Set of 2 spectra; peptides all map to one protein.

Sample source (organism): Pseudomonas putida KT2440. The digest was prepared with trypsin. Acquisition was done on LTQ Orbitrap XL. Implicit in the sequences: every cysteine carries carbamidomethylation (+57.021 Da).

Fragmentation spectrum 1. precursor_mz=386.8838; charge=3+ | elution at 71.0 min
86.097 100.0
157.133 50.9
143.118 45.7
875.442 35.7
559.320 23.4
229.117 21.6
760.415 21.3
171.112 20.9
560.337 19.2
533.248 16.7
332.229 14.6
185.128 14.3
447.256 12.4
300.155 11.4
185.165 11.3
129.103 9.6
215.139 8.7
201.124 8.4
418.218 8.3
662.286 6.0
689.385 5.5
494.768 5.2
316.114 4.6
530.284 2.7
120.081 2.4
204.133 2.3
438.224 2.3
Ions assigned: 204.133 y_2 +GK, 332.229 y_3 +K, 447.256 y_4 +D, 560.337 y_5 +I, 689.385 y_6 +E, 760.415 y_7 +A, 875.442 y_8 +D, 438.224 y_8++, 494.768 y_9++ +L, 530.284 y_10++ +A, 171.112 b_2 +VA, 129.103 y_1-H2O, 143.118 a_2, 157.133 int(AL-CO), 185.128 int(AL), 201.124 int(LD-CO), 229.117 int(LD), 300.155 int(ALD), 316.114 int(DAE), 86.097 L/I immonium
Candidate: VALDAEIDKGK
Confidence: high, 99%

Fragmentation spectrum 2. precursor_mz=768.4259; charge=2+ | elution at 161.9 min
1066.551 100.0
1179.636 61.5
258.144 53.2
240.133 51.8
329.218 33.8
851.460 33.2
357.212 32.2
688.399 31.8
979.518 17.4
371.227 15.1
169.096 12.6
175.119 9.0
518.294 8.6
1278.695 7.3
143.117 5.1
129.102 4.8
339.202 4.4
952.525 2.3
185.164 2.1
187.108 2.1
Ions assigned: 175.119 y_1 +R, 518.294 y_4 +TIE, 688.399 y_6 +GL, 851.460 y_7 +Y, 979.518 y_8 +Q, 1066.551 y_9 +S, 1179.636 y_10 +I, 1278.695 y_11 +V, 187.108 b_2 +VS, 258.144 b_3 +A, 357.212 b_4 +V, 169.096 b_2-H2O, 240.133 b_3-H2O, 339.202 b_4-H2O, 329.218 a_4, 371.227 int(SAVI)
Candidate: VSAVISQYGLTIER
Confidence: high, 99%

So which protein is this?
Phosphoserine phosphatase (serB, Q88DB8).

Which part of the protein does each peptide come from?
VSAVISQYGLTIER (126-139), VALDAEIDKGK (147-157).

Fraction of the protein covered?
6% (25 of 415 residues).